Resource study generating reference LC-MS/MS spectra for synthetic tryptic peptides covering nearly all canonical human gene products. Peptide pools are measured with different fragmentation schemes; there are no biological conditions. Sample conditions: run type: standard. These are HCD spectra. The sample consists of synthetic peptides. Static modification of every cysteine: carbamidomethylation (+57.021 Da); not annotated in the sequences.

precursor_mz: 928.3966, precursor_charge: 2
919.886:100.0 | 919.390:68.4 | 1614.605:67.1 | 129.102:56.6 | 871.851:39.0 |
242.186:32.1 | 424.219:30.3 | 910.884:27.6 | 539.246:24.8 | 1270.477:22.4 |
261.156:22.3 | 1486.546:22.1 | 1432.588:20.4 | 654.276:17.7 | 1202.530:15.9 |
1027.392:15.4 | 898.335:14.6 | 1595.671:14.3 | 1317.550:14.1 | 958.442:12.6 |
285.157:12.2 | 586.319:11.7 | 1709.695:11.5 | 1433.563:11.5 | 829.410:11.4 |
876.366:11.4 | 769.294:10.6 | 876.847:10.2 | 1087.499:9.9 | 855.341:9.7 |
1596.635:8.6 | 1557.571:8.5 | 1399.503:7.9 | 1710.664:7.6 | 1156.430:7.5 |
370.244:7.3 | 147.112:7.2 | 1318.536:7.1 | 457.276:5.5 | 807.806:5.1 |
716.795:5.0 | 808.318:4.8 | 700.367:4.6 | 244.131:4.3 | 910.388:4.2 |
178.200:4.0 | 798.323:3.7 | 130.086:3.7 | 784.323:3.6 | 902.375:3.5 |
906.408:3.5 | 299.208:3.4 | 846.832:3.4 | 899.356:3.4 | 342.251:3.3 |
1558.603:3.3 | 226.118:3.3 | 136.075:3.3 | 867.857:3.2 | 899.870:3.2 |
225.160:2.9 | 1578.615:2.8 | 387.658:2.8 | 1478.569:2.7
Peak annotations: 147.112 [y(1)] | 261.156 [y(2)] | 424.219 [y(3)] | 539.246 [y(4)] | 654.276 [y(5)] | 769.294 [y(6)] | 898.335 [y(7)] | 1027.392 [y(8)] | 1156.430 [y(9)] | 1270.477 [y(10)] | 1399.503 [y(11)] | 1486.546 [y(12)] | 1557.571 [y(13)] | 1614.605 [y(14)] | 807.806 [y(14)++] | 871.851 [y(15)++] | 242.186 [b(2)] | 299.208 [b(3)] | 370.244 [b(4)] | 457.276 [b(5)] | 586.319 [b(6)] | 700.367 [b(7)] | 829.410 [b(8)] | 958.442 [b(9)] | 1087.499 [b(10)] | 1202.530 [b(11)] | 1317.550 [b(12)] | 1432.588 [b(13)] | 716.795 [b(13)++] | 798.323 [b(14)++] | 1709.695 [b(15)] | 855.341 [b(15)++] | 129.102 [y(1)-H2O] | 130.086 [y(1)-NH3] | 244.131 [y(2)-NH3] | 225.160 [b(2)-NH3] | 1578.615 [b(14)-NH3] | 846.832 [b(15)-NH3++] | 342.251 [a(4)] | 919.390 [parent-H2O++] | 919.886 [parent-NH3++] | 136.075 [Imm-Y]
Sequence: LKGASENEEEDDDYNK
Confidence: 99%
Lower-ranked matches: none
Modifications: none
Molecular formula: C75H114N20O35
Theoretical neutral mass: 1854.7755 Da
Precursor error: +1.7 ppm
Measured neutral mass: 1854.779 Da